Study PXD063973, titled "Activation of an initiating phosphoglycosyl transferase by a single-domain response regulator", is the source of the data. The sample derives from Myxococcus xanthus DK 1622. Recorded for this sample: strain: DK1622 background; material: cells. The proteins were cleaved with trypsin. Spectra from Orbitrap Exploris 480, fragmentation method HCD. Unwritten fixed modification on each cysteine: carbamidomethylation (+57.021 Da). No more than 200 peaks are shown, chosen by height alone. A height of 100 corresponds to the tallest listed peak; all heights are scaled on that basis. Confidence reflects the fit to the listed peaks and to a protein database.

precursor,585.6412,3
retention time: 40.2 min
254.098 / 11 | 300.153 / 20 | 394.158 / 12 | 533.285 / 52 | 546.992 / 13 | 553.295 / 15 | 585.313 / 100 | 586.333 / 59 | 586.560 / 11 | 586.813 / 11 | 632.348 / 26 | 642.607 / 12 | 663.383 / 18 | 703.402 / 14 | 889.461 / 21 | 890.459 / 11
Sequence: DALEPNLLDAAVGMVAR
ID confidence: probable
Mass error: -0.9 ppm
Share of listed intensity explained: 39%
Cleavages seen: 5 of 16
Organism: Myxococcus xanthus
Measured neutral mass: 1753.902 Da
Peak annotations: y5 (533.285) | y6 (632.348) | y7 (703.402) | y9 (889.461) | b3 (300.153) | int(PNLLD) (553.295) | y9 isotope (890.459)